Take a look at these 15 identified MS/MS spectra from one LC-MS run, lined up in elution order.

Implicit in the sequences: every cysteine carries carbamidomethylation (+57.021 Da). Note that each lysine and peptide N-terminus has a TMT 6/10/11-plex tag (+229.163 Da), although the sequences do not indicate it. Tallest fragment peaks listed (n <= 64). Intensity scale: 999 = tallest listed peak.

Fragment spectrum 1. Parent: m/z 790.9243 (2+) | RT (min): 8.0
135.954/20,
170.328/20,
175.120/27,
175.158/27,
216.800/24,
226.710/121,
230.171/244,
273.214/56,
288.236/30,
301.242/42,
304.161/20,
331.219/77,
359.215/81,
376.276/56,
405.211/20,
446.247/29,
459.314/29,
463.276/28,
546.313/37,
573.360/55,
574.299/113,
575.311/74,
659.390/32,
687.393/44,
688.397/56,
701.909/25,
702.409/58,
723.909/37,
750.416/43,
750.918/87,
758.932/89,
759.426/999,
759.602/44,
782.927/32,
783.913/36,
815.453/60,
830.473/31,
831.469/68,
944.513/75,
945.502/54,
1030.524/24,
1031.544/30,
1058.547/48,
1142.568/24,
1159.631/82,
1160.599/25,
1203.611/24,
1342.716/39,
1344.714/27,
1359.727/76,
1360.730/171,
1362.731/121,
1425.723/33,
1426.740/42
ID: ESQIQENM(+15.99)K (0.90)
Monoisotopic mass: 1579.8282 Da
Source protein: Probable voltage-gated potassium channel subunit beta (KAB1, O23016)
Taxon: Arabidopsis thaliana
Neutral mass: 1579.834 Da
Fragment ions: 230.17: intact tag, 331.22: a1, 359.22: b1, 376.28: y1, 446.25: b2, 459.31: y2-64, 546.31: a3, 573.36: y3-64, 574.30: b3, 575.31: b3 M+1, 659.39: a4, 687.39: b4, 702.41: y4-64, 758.93: precursor-64(2+), 815.45: b5, 830.47: y5-64, 944.51: b6, 945.50: b6 M+1, 1058.55: b7

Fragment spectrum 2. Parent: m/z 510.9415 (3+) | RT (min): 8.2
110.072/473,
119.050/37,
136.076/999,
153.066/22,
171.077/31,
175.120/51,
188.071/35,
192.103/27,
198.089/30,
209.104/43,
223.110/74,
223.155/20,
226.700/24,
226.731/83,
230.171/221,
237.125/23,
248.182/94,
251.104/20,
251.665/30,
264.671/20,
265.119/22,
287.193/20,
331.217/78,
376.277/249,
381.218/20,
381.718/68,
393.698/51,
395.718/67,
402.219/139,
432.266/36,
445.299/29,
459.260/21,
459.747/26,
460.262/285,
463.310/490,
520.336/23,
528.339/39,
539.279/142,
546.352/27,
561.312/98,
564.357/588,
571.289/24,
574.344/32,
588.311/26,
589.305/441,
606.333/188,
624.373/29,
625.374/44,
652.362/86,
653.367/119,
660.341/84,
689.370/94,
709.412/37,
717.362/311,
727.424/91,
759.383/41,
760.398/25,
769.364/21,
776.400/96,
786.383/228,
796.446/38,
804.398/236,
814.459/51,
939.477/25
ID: TEEQSYTSK (0.90)
Monoisotopic mass: 1529.7979 Da
Neutral mass: 1529.803 Da
Fragment ions: 136.08: Y immonium, 223.11: int. SY-28, 223.16: y2-18(2+), 230.17: intact tag, 237.13: int. YT-28, 251.10: int. SY, 265.12: int. YT, 331.22: b1, 376.28: y1, 432.27: a2, 445.30: y2-18, 460.26: b2, 463.31: y2, 546.35: y3-18, 561.31: a3, 564.36: y3, 571.29: b3-18, 589.31: b3, 689.37: a4, 709.41: y4-18, 717.36: b4, 727.42: y4, 776.40: a5, 786.38: b5-18, 796.45: y5-18, 804.40: b5, 814.46: y5

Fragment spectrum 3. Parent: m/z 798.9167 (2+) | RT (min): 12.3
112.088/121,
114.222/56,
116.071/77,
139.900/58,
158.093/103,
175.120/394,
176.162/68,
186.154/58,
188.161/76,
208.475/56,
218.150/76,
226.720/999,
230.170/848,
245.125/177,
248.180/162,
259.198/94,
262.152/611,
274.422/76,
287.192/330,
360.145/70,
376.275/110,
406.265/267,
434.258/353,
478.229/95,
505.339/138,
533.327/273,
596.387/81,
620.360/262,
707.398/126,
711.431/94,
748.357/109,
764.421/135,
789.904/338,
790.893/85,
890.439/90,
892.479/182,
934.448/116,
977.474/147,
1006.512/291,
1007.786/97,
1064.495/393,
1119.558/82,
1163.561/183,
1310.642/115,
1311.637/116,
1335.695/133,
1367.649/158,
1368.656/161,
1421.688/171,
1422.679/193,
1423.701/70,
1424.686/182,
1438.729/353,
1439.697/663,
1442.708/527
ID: GFVSSGQNLSESR (0.99)
Monoisotopic mass: 1595.8106 Da
Neutral mass: 1595.819 Da
Fragment ions: 112.09: R-17 immonium, 158.09: y1-17, 175.12: y1, 230.17: intact tag, 245.13: y2-17, 259.20: a1, 262.15: y2, 287.19: b1, 406.27: a2, 434.26: b2, 478.23: y4, 505.34: a3, 533.33: b3, 620.36: b4, 707.40: b5, 764.42: b6, 789.90: precursor-18(2+), 890.44: y8, 892.48: b7, 977.47: y9, 1006.51: b8, 1064.50: y10, 1163.56: y11, 1310.64: y12, 1311.64: y12 M+1, 1335.70: b11, 1422.68: b12, 1423.70: b12 M+1

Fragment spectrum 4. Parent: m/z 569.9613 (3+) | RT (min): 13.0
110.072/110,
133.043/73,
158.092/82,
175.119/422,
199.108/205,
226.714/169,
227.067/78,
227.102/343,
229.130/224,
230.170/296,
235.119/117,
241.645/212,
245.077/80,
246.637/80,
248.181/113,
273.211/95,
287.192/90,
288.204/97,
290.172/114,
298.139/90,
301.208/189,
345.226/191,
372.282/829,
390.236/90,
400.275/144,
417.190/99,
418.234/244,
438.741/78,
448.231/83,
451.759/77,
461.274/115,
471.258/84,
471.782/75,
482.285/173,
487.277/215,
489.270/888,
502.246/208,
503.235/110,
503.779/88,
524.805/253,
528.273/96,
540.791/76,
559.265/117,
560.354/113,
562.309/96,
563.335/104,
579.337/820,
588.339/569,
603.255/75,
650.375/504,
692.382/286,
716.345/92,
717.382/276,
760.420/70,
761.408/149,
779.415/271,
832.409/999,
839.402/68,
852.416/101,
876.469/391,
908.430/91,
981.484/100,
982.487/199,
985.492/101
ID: GMAVEDPEAPHGLR (0.90)
Monoisotopic mass: 1706.8613 Da
Neutral mass: 1706.862 Da
Fragment ions: 110.07: H immonium, 158.09: y1-17, 175.12: y1, 199.11: int. PE-28, 227.07: int. ED-18, 227.10: int. PE, 230.17: intact tag, 235.12: int. PH, 241.65: y4(2+), 245.08: int. ED, 287.19: b1, 288.20: y2, 290.17: y5(2+), 298.14: int. PEA, 345.23: y3, 390.24: a2, 418.23: b2, 438.74: y8(2+), 461.27: a3, 471.26: b3-18, 482.29: y4, 489.27: b3, 562.31: y5-17, 579.34: y5, 588.34: b4, 650.38: y6, 717.38: b5, 761.41: y7-18, 779.42: y7, 832.41: b6, 876.47: y8
Likely also present: AVYECLR, 2+, precursor 570.32. Ions: 400.28: b2, 448.23: y3, 563.34: b3, 692.38: b4, 839.40: y6, 852.42: b5

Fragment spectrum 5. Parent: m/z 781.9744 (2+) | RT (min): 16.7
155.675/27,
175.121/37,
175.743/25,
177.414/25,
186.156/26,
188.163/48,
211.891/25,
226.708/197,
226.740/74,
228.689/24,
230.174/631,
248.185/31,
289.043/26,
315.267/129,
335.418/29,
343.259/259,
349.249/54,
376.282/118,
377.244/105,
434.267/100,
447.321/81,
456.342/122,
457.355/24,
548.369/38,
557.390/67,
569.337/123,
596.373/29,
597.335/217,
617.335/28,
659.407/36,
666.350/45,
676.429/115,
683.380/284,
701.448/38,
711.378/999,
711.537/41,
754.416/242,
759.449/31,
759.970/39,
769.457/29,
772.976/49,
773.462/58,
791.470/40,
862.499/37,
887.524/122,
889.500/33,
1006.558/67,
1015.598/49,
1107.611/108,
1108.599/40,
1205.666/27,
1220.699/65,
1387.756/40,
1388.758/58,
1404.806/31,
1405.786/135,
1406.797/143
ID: LITGSADQTAK (0.99)
Monoisotopic mass: 1561.9081 Da
Neutral mass: 1561.934 Da
Fragment ions: 230.17: intact tag, 315.27: a1, 343.26: b1, 376.28: y1, 447.32: y2, 456.34: b2, 548.37: y3, 557.39: b3, 659.41: y4-17, 676.43: y4, 701.45: b5, 772.98: precursor-18(2+), 773.46: precursor-17(2+), 791.47: y5, 862.50: y6, 887.52: b7, 1006.56: y8, 1015.60: b8, 1107.61: y9, 1108.60: y9 M+1, 1220.70: y10

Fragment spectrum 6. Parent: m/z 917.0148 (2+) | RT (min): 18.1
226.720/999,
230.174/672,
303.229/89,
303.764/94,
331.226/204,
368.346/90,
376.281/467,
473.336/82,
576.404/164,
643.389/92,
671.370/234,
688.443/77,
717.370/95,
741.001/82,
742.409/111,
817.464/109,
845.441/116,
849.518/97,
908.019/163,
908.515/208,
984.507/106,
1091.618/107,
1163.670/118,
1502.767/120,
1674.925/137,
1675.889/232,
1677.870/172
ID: TGPGEAGGQSWTVK (0.90)
Monoisotopic mass: 1831.9834 Da
Neutral mass: 1832.015 Da
Fragment ions: 230.17: intact tag, 303.23: a1, 331.23: b1, 376.28: y1, 576.40: y3, 671.37: b5, 742.41: b6, 849.52: y5, 908.02: precursor-18(2+), 908.52: precursor-17(2+), 984.51: b9, 1091.62: y8, 1502.77: y13

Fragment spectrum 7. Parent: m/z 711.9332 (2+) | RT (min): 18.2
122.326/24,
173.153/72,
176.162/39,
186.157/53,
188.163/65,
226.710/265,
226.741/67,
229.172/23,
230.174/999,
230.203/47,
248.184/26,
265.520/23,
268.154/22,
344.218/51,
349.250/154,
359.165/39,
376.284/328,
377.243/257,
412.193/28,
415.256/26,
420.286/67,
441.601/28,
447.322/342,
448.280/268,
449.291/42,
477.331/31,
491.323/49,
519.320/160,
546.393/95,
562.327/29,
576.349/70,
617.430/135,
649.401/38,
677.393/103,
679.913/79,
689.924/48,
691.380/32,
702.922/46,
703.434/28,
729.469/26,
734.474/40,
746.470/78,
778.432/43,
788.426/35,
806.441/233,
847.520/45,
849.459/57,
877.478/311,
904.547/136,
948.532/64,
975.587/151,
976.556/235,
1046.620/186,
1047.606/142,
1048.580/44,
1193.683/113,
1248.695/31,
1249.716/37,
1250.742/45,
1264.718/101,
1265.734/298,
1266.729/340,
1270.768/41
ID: FAAGTEAVAK (0.99)
Monoisotopic mass: 1421.8284 Da
Neutral mass: 1421.852 Da
Fragment ions: 230.17: intact tag, 349.25: a1, 359.17: int. AGTE, 376.28: y1, 377.24: b1, 415.26: y6-18(2+), 420.29: a2, 447.32: y2, 448.28: b2, 449.29: b2 M+1, 491.32: a3, 519.32: b3, 546.39: y3, 576.35: b4, 617.43: y4, 649.40: a5, 677.39: b5, 702.92: precursor-18(2+), 703.43: precursor-17(2+), 746.47: y5, 788.43: b6-18, 806.44: b6, 847.52: y6, 877.48: b7, 904.55: y7, 975.59: y8, 976.56: b8, 1046.62: y9, 1047.61: b9

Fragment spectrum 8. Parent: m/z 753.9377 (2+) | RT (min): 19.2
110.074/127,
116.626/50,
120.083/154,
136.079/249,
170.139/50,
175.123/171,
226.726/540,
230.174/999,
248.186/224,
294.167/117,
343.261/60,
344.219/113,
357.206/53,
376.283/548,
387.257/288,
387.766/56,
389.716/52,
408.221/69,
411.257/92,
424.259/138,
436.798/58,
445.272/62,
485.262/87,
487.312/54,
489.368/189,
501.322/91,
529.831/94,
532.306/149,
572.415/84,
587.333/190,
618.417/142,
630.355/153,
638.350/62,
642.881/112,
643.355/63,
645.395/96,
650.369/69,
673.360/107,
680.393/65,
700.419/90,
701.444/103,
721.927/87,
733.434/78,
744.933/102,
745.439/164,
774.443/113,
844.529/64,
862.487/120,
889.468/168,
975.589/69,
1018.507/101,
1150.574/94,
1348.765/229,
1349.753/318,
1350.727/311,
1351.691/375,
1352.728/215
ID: NTSIEDELK (0.99)
Monoisotopic mass: 1505.8343 Da
Neutral mass: 1505.861 Da
Fragment ions: 230.17: intact tag, 344.22: b1, 376.28: y1, 445.27: b2, 489.37: y2, 532.31: b3, 618.42: y3, 645.40: b4, 733.43: y4, 744.93: precursor-18(2+), 745.44: precursor-17(2+), 774.44: b5, 862.49: y5, 889.47: b6, 975.59: y6, 1018.51: b7

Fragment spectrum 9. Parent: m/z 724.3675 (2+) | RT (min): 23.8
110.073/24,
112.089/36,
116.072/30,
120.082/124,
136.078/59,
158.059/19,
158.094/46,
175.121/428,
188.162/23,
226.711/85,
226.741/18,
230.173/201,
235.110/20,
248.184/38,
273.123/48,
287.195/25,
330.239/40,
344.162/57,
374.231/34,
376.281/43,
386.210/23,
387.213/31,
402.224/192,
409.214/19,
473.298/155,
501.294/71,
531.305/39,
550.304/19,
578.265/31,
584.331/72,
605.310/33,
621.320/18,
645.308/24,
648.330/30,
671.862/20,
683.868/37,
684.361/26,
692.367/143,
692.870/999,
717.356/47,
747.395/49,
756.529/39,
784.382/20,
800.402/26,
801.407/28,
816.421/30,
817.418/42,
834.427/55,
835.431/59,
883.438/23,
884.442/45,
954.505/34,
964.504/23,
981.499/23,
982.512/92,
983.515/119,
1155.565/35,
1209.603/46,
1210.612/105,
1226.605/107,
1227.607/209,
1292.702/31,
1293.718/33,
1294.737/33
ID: GDVM(+15.99)YSFLDR (0.99)
Monoisotopic mass: 1446.7016 Da
Source protein: Large ribosomal subunit protein uL5c (RPL5, O04603)
Taxon: Arabidopsis thaliana
Neutral mass: 1446.720 Da
Fragment ions: 112.09: R-17 immonium, 120.08: F immonium, 136.08: Y immonium, 158.09: y1-17, 175.12: y1, 230.17: intact tag, 273.12: y2-17, 287.20: b1, 374.23: a2, 386.21: y3-17, 402.22: b2, 473.30: a3, 501.29: b3, 550.30: y4, 584.33: b4-64, 648.33: b4, 692.37: precursor-64(2+), 747.40: b5-64, 800.40: y6, 834.43: b6-64, 835.43: b6-64 M+1, 883.44: y7-64, 981.50: b7-64, 982.51: y8-64, 1209.60: b9-64

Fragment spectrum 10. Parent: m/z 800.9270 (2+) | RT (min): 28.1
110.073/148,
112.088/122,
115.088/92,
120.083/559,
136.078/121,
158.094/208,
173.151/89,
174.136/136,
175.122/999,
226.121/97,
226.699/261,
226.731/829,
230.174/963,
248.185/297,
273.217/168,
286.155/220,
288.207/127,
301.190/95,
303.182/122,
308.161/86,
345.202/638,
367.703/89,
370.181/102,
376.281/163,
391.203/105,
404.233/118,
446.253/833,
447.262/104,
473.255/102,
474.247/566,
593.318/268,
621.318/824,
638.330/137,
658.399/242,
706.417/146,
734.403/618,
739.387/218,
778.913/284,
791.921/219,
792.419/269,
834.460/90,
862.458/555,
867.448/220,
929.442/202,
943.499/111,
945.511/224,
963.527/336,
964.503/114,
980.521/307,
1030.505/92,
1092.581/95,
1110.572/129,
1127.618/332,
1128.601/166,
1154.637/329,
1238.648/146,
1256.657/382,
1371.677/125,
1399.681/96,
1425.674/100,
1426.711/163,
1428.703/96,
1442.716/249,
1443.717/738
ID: DEFLQTFSTQR (0.99)
Monoisotopic mass: 1599.8096 Da
Neutral mass: 1599.839 Da
Fragment ions: 112.09: R-17 immonium, 120.08: F immonium, 158.09: y1-17, 175.12: y1, 230.17: intact tag, 286.16: y2-17, 303.18: y2, 345.20: b1, 404.23: y3, 446.25: a2, 447.26: a2 M+1, 473.26: y4-18, 474.25: b2, 593.32: a3, 621.32: b3, 638.33: y5, 706.42: a4, 734.40: b4, 739.39: y6, 791.92: precursor-18(2+), 792.42: precursor-17(2+), 834.46: a5, 862.46: b5, 867.45: y7, 945.51: b6-18, 963.53: b6, 980.52: y8, 1092.58: b7-18, 1110.57: b7, 1127.62: y9, 1238.65: y10-18, 1256.66: y10, 1426.71: b10

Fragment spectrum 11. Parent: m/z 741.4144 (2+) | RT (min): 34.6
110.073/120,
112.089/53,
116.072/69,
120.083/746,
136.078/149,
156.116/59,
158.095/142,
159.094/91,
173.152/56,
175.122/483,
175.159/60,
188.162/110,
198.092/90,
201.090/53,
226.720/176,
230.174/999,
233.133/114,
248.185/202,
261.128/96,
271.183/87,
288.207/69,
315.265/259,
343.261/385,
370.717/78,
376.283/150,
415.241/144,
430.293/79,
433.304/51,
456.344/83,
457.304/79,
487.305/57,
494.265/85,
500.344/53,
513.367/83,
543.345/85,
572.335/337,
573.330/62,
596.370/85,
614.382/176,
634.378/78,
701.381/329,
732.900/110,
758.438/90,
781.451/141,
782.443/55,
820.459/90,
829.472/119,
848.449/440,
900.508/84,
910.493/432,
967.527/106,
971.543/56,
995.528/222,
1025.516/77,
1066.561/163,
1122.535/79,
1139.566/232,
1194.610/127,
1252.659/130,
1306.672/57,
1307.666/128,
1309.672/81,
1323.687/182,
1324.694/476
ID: LNDEFFAQIR (0.99)
Monoisotopic mass: 1480.7877 Da
Neutral mass: 1480.814 Da
Fragment ions: 112.09: R-17 immonium, 120.08: F immonium, 158.10: y1-17, 175.12: y1, 230.17: intact tag, 271.18: y2-17, 288.21: y2, 315.27: a1, 343.26: b1, 457.30: b2, 487.31: y4, 572.34: b3, 573.33: b3 M+1, 634.38: y5, 701.38: b4, 732.90: precursor-17(2+), 781.45: y6, 782.44: y6 M+1, 820.46: a5, 848.45: b5, 910.49: y7, 967.53: a6, 995.53: b6, 1025.52: y8, 1066.56: b7, 1122.54: y9-17, 1139.57: y9, 1194.61: b8

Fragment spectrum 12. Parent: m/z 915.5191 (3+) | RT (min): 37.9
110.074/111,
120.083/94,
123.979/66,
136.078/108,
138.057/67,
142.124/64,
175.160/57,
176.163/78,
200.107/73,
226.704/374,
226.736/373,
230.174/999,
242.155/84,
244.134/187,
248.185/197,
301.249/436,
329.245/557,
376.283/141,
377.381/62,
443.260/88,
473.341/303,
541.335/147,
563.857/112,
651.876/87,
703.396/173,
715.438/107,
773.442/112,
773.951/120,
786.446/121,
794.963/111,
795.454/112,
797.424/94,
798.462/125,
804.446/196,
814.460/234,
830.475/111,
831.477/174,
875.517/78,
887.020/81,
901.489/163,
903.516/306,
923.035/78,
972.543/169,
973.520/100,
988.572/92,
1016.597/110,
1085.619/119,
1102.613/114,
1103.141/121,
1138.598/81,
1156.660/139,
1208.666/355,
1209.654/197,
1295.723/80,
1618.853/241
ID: VPDVEKPSFMAIASPPSLASSR (0.90)
Monoisotopic mass: 2743.4984 Da
Source protein: F9L1.8 protein (FNRL, Q9XI55)
Taxon: Arabidopsis thaliana
Neutral mass: 2743.535 Da
Fragment ions: 120.08: F immonium, 230.17: intact tag, 301.25: a1, 329.25: b1, 541.34: b3, 563.86: b6(2+), 786.45: b10-17(2+), 794.96: b10(2+), 795.45: b10(2+) M+1, 797.42: y8-17, 798.46: int. PDVEK, 814.46: y8, 830.48: b11(2+), 887.02: b12(2+), 901.49: y9, 972.54: y10, 988.57: y17(2+), 1085.62: y11, 1102.61: y19(2+), 1156.66: y12, 1208.67: y21(2+), 1618.85: y16

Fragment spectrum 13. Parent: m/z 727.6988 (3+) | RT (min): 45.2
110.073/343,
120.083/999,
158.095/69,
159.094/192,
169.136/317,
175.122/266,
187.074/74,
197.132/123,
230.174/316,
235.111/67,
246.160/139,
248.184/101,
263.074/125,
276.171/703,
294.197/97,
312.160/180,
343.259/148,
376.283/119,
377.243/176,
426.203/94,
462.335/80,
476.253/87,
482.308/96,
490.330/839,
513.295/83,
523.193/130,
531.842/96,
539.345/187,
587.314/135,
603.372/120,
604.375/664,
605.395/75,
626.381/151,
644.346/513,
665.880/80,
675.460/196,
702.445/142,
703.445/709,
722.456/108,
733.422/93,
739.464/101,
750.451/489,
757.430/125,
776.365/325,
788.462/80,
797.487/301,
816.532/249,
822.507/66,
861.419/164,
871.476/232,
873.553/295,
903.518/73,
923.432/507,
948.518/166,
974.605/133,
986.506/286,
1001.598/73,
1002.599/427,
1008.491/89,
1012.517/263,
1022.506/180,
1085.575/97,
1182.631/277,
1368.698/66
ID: FLPYM(+15.99)DFVFGNETEAR (0.99)
Monoisotopic mass: 2180.0451 Da
Neutral mass: 2180.075 Da
Fragment ions: 120.08: F immonium, 158.10: y1-17, 175.12: y1, 230.17: intact tag, 246.16: y2, 377.24: b1, 462.34: a2, 476.25: y4, 490.33: b2, 523.19: int. PYM(+15.99)D, 722.46: a4, 750.45: b4, 776.37: y7, 923.43: y8, 948.52: b6-64, 1012.52: b6, 1022.51: y9

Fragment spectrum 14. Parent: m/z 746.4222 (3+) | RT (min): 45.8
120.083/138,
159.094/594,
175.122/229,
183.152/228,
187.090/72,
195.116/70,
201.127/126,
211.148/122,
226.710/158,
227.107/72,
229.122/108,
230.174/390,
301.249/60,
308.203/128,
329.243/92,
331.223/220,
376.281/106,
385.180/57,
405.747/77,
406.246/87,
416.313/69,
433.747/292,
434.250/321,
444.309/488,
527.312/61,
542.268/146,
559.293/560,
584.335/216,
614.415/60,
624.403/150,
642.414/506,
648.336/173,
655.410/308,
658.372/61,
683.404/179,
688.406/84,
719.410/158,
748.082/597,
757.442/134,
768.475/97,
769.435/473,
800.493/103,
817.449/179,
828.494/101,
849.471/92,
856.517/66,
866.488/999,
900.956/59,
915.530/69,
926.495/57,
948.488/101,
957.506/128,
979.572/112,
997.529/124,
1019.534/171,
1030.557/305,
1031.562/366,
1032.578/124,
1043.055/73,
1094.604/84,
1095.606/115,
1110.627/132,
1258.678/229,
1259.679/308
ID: TLPTWSDIDLPPIPSAER (0.99)
Monoisotopic mass: 2236.1942 Da
Neutral mass: 2236.245 Da
Fragment ions: 159.09: W immonium, 175.12: y1, 183.15: int. LP-28, 195.12: int. PP, 201.13: int. DI-28, 211.15: int. LP, 229.12: int. DI, 230.17: intact tag, 308.20: int. LPP, 331.22: b1, 385.18: int. PSAE, 416.31: a2, 433.75: y8(2+), 434.25: y8(2+) M+1, 444.31: b2, 542.27: y5-17, 559.29: y5, 614.42: a4, 624.40: b4-18, 642.41: b4, 769.44: y7, 800.49: a5, 828.49: b5, 866.49: y8, 915.53: b6, 979.57: y9, 1030.56: b7, 1031.56: b7 M+1, 1032.58: b7 M+2, 1094.60: y10, 1258.68: b9, 1259.68: b9 M+1

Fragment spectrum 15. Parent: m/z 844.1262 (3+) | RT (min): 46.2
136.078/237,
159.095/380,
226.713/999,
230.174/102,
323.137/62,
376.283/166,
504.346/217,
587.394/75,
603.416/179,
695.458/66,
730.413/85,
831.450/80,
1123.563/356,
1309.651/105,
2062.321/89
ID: DGLSQTYEWYLENVVQK (0.90)
Monoisotopic mass: 2529.3157 Da
Neutral mass: 2529.357 Da
Fragment ions: 136.08: Y immonium, 159.10: W immonium, 230.17: intact tag, 376.28: y1, 504.35: y2, 603.42: y3, 730.41: b5, 831.45: b6, 1123.56: b8, 1309.65: b9

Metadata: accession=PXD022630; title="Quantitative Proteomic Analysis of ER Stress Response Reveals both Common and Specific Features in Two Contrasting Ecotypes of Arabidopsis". The sample under study is from Arabidopsis thaliana. Sample details: material: whole seedlings. Digest: trypsin. Mass spectrometer Q Exactive, fragmentation HCD.